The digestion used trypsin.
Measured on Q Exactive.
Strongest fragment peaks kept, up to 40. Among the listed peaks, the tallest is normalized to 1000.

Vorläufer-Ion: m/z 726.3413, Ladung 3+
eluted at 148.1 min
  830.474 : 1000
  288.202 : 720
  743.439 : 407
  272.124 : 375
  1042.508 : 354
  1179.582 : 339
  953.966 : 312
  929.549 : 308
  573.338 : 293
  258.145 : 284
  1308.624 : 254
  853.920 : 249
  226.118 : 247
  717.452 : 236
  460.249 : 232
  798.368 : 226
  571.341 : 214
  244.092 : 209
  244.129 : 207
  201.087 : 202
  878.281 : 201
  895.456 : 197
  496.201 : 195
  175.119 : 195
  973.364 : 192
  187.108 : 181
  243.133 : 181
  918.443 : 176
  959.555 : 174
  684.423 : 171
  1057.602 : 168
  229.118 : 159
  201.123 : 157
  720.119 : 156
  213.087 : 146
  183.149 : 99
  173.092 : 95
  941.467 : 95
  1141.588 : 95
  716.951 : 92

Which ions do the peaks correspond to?
- y1, 175.119
- y2, 288.202
- y4, 460.249
- y5, 573.338
- y7, 743.439
- y8, 830.474
- y9, 929.549
- y10, 1057.602
- b2, 244.092
- b7, 878.281
- b8-18, 973.364
- VS internal, 187.108
- N[+0.9840]L-28 internal, 201.123
- VSG-18 internal, 226.118
- N[+0.9840]L internal, 229.118
- LE internal, 243.133
- VSG internal, 244.129
- SGI internal, 258.145

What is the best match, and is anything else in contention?
ENEM[+15.9949]DENLEQVSGIIGN[+0.9840]LR, secure

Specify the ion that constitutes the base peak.
What appears at m/z 830.474 is y8, namely the last 8 residues (SGIIGNLR), charge 1+.